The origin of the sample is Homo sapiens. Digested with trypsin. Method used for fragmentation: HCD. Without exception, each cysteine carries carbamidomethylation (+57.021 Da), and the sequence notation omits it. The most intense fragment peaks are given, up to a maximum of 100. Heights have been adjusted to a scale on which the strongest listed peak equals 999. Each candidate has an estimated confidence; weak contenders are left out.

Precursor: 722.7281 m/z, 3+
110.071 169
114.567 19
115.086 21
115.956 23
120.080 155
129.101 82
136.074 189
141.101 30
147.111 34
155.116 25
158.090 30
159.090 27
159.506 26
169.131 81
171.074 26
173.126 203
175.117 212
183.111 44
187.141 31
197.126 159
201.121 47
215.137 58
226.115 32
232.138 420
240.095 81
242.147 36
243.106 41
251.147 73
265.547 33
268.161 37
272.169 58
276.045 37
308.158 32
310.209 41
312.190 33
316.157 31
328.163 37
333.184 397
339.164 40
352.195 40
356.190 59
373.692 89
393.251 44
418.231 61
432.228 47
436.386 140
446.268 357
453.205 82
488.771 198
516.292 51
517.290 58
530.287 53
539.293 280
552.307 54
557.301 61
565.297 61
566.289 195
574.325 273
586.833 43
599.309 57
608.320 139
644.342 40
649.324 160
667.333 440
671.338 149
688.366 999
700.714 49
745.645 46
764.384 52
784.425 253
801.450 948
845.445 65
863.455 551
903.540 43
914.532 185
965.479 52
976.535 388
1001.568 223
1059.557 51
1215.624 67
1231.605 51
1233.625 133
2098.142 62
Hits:
- DSIHLTPVLTSSILNQLTGR with an M+1 precursor: 90%
Modified residues: none
Molecular formula: C94H161N27O31
Calculated mass: 2164.1852 Da
Source protein: Serine racemase (SRR, Q9GZT4)
Species: Homo sapiens
Ion assignments:
175.117 → y1
232.138 → y2
333.184 → y3
446.268 → y4
574.325 → y5
688.366 → y6
801.450 → y7
914.532 → y8
1001.568 → y9
453.205 → b4
566.289 → b5
667.333 → b6
764.384 → b7
863.455 → b8
432.228 → b8++
976.535 → b9
488.771 → b9++
539.293 → b10++
158.090 → y1-NH3
316.157 → y3-NH3
557.301 → y5-NH3
671.338 → y6-NH3
784.425 → y7-NH3
649.324 → b6-H2O
373.692 → b7-H2O++
845.445 → b8-H2O
530.287 → b10-H2O++
1233.625 → b12-H2O
169.131 → internal PV-CO
173.126 → internal SI-CO
183.111 → internal SI-H2O
187.141 → internal LT-CO
197.126 → internal PV
201.121 → internal SI
215.137 → internal LT
242.147 → internal QL
243.106 → internal NQ
251.147 → internal IH
310.209 → internal PVL
312.190 → internal LTP
352.195 → internal HLT
356.190 → internal LNQ
110.071 → immonium H